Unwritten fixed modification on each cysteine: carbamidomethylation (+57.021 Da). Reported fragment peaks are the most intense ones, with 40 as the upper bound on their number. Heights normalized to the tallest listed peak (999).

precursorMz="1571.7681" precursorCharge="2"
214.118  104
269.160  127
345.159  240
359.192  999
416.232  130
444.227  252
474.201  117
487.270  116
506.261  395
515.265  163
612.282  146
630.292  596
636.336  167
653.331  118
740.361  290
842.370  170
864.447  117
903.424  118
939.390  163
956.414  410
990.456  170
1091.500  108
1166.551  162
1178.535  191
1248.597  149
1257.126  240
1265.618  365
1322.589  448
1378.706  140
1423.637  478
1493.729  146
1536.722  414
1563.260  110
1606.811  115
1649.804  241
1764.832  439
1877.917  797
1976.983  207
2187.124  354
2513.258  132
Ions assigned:
359.192,y_3 +PDK
506.261,y_4 +F
653.331,y_5 +F
740.361,y_6 +S
903.424,y_7 +Y
990.456,y_8 +S
1091.500,y_9 +T
1178.535,y_10 +S
1322.589,y_12 +GS
1423.637,y_13 +T
1536.722,y_14 +L
1649.804,y_15 +I
1764.832,y_16 +D
1877.917,y_17 +L
1976.983,y_18 +V
2187.124,y_20 +PL
2513.258,y_23 +PDN
1257.126,y_23^2
214.118,b_3 +GVG
345.159,b_4 +M
444.227,b_5 +V
515.265,b_6 +A
630.292,b_7 +D
842.370,b_9 +PD
956.414,b_10 +N
1166.551,b_12 +PL
1265.618,b_13 +V
1378.706,b_14 +L
1493.729,b_15 +D
1606.811,b_16 +I
612.282,b_7-H2O
939.390,b_10-NH3
1248.597,b_13-NH3
416.232,a_5
487.270,a_6
1563.260,parent-NH3^2
636.336,int. PDNPLV
Best hit: GVGMVADPDNPLVLDILTGSSTSYSFFPDK
Est. probability: 99%
Error: +0.0 ppm
Explained intensity: 97%
Bond coverage: 22 of 29
Species: Homo sapiens

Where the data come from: The sample was taken from Homo sapiens. Digestion was done with trypsin. Fragmentation by HCD.